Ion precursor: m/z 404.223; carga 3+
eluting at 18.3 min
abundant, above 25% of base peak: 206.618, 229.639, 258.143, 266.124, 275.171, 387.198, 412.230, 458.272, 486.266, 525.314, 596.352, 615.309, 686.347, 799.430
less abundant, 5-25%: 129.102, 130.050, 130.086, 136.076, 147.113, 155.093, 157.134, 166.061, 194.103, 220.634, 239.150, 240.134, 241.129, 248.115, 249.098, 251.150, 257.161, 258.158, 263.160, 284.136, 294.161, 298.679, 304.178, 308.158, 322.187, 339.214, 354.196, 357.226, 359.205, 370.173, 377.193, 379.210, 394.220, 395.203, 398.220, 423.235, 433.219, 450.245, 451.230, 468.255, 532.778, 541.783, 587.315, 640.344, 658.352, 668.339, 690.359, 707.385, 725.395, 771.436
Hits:
1. TREVEALHQK - secure, 99%
Calculated mass: 1209.6466 Da | Share of listed intensity explained: 81% | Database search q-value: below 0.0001 | Order not fixed by the main ion series: T1-R2
Fragment annotation: 147.113 (y1), 275.171 (y2), 412.230 (y3), 206.618 (y3(2+)), 525.314 (y4), 263.160 (y4(2+)), 596.352 (y5), 298.679 (y5(2+)), 725.395 (y6), 258.158 (b2), 387.198 (b3), 194.103 (b3(2+)), 486.266 (b4), 615.309 (b5), 308.158 (b5(2+)), 686.347 (b6), 799.430 (b7), 532.778 (b9(2+)), 129.102 (y1-18), 130.086 (y1-17), 257.161 (y2-18), 258.143 (y2-17), 394.220 (y3-18), 395.203 (y3-17), 707.385 (y6-18), 354.196 (y6-18(2+)), 241.129 (b2-17), 370.173 (b3-17), 468.255 (b4-18), 668.339 (b6-18), 359.205 (a3), 458.272 (a4), 587.315 (a5), 658.352 (a6), 771.436 (a7), 398.220 (p-18(3+)), 251.150 (internal LH), 266.124 (internal HQ), 322.187 (internal ALH), 379.210 (internal LHQ), 450.245 (internal ALHQ), 451.230 (internal EALH)

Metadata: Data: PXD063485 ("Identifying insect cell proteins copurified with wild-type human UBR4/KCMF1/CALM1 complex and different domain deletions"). organism=Trichoplusia ni. Cleavage enzyme: trypsin. Tandem mass spectra were obtained on Orbitrap Exploris 480 by means of HCD fragmentation.